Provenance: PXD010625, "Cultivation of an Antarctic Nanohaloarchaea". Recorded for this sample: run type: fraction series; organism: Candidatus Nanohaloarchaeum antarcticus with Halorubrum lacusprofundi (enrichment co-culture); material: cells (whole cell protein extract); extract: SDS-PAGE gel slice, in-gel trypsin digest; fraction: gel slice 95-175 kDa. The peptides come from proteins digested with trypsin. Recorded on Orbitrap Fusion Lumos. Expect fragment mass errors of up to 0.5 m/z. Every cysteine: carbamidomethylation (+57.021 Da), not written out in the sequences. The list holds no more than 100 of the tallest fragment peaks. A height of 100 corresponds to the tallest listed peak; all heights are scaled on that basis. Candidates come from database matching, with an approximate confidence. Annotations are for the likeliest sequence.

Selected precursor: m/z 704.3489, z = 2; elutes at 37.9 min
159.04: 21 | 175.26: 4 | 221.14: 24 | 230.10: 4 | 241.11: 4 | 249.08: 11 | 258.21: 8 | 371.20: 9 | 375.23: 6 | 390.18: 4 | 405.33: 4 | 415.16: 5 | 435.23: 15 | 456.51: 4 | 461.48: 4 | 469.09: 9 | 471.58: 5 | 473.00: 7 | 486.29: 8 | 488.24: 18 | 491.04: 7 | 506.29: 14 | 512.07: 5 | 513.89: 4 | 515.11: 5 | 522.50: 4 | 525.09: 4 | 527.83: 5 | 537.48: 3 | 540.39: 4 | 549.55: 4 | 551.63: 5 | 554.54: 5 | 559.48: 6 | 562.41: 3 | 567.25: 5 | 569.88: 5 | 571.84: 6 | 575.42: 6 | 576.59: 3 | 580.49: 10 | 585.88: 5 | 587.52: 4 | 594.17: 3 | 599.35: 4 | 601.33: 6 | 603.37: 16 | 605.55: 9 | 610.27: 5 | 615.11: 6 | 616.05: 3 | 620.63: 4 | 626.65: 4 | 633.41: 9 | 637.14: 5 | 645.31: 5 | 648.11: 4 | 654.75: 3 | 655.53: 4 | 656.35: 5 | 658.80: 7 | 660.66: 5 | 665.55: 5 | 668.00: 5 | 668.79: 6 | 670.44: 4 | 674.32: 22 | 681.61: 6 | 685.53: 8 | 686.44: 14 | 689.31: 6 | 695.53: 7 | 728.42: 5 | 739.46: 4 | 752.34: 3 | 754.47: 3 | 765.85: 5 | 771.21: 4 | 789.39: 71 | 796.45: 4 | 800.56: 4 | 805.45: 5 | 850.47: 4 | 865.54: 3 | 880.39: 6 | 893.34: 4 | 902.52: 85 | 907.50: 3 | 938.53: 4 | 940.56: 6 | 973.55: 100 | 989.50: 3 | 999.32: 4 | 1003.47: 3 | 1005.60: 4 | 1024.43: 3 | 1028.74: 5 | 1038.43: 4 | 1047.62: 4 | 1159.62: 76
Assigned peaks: 159.04 immonium W | 175.26 y1 | 221.14 a2 | 249.08 b2 | 375.23 y3 | 435.23 b3 | 488.24 b4-H2O or y4 | 506.29 b4 | 580.49 y10 2+ | 601.33 b5-H2O | 603.37 y5 | 656.35 y6-H2O | 674.32 y6 | 789.39 y7 | 805.45 b7 | 902.52 y8 | 973.55 y9 | 1159.62 y10
Suggested sequence: TFWALDADLAER
Confidence: 0.99
Runners-up: nothing close
Modified residues: none | Calculated monoisotopic mass: 1406.6830 Da | Error: +0.2 ppm | Bond coverage: 8 of 11 | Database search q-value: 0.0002 | Order not fixed by the main ion series: T1-F2, D8-L9, A10-E11